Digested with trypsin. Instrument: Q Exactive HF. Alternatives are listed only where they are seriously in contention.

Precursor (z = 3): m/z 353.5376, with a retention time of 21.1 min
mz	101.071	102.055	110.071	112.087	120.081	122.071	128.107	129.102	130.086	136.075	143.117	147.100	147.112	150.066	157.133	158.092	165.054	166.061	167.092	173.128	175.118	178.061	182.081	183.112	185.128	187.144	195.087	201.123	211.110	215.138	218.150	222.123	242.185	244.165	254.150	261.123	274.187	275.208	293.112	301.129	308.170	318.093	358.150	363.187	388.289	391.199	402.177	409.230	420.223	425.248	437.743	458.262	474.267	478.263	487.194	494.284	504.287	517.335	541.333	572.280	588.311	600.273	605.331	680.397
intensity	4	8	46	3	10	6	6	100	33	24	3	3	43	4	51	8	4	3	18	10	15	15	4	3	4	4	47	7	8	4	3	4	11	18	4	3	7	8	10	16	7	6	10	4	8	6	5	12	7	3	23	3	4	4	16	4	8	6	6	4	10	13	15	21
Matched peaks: 102.055 -> imm. E, 110.071 -> imm. H, 129.102 -> y(1)-H2O+, 130.086 -> y(1)-NH3+, 136.075 -> imm. Y, 147.112 -> y(1)+, 157.133 -> a(2)+, 185.128 -> b(2)+, 275.208 -> y(2)+, 308.170 -> internal IGH, 358.150 -> internal GHY, 388.289 -> y(3)+, 409.230 -> y(6)++, 437.743 -> y(7)++, 487.194 -> internal GHYE, 494.284 -> y(8)++, 517.335 -> y(4)+, 680.397 -> y(5)+
Interpretation: AIGHYELKK
ID confidence: almost certain, 99%
PTMs: none; Formula: C49H79N13O13; Share of listed intensity explained: 54%; Backbone bonds with an ion: 8 of 8; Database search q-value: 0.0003; Residues whose order the peaks leave open: none